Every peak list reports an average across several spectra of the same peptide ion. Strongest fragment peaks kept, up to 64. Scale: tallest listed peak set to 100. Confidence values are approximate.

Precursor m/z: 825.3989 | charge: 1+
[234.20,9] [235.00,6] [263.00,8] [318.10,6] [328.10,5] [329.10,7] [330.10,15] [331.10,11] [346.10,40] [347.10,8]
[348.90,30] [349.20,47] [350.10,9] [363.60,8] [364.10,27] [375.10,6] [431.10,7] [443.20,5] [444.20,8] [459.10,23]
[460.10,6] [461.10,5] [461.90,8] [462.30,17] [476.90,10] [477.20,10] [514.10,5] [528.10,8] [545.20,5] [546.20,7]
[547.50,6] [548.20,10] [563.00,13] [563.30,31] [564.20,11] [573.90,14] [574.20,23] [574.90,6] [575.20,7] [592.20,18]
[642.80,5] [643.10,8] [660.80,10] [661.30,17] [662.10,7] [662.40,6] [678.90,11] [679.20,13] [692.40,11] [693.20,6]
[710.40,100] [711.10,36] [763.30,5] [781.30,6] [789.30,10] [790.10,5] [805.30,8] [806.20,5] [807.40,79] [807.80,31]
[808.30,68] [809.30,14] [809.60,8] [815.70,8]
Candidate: DFTIDSK
ID confidence: 0.99
Elemental formula: C36H56N8O14; Theoretical neutral mass: 824.3916 Da; Bonds covered: 6 of 6; Organism: Escherichia coli; Stretches of unproven order: none
Annotated peaks: y2 (234.20) | b3-H2O (346.10) | y3 (349.20) | y3 M+1 (350.10) | b3 (364.10) | b4-H2O (459.10) | b4-H2O M+1 (460.10) | y4 (462.30) | b4 (477.20) | y5 (563.30) | b5-H2O (574.20) | b5 (592.20) | b6-H2O (661.30) | b6 (679.20) | y6-H2O (692.40) | y6 (710.40) | p-H2O (807.40)

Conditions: Origin (species): Escherichia coli. Fragment ions were generated by CID. Fragment tolerance: 0.5 m/z.